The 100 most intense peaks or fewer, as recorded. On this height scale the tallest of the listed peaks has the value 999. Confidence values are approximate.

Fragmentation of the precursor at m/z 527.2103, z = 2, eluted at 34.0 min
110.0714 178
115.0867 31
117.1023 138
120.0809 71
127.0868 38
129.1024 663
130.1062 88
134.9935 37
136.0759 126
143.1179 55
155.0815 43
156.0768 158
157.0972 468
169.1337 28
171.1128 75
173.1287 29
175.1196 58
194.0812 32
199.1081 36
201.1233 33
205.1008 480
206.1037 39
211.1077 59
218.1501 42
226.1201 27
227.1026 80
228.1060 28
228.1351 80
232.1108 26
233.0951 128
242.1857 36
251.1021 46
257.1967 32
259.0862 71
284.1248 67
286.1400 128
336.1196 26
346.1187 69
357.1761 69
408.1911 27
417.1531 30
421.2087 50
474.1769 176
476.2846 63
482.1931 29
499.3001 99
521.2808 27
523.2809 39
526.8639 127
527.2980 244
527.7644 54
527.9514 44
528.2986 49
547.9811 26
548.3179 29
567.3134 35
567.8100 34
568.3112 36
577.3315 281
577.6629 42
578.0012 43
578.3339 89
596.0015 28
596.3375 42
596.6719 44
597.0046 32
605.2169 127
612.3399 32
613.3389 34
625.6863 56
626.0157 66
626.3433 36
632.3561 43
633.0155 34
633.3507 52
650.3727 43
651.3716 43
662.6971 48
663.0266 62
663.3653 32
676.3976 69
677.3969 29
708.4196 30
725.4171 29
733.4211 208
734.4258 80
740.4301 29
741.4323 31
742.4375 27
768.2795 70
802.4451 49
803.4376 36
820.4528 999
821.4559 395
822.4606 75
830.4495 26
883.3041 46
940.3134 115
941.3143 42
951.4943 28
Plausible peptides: {"LGDYMGASCH": "99%"}
PTMs: none
Elemental formula: C43H64N12O15S2
Calculated mass: 1052.4056 Da
Error: +0.5 ppm
Matched intensity: 15%
Bonds covered: 8 of 9
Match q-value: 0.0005
From protein: Eukaryotic initiation factor 4A-I (EIF4A1, P60842)
Position in protein: 123-132
Taxon: Homo sapiens
Measured neutral mass: 1052.406 Da
Order not shown by the fragments: L1-G2
Matched peaks: imm(H) at 110.0714, imm(Y) at 136.0759, a2 at 143.1179, y1 at 156.0768, b2 at 171.1128, y2 at 259.0862, b3 at 286.1400, y3 at 346.1187, y4 at 417.1531, y5 at 474.1769, y6 at 605.2169, y7 at 768.2795, y8 at 883.3041

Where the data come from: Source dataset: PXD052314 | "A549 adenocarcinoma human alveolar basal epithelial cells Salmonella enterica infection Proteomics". The study covers Escherichia coli and Homo sapiens. A549 cells infected with Salmonella enterica; MAPP proteasome-peptide isolation, proteasome pull-down and whole-cell extract; trypsin digestion for shotgun; label-free LC-MS/MS on Orbitrap Exploris 480. The sample: strain: A549; material: cells. Sample preparation did not include digestion with a protease. Setup: Orbitrap Exploris 480, HCD.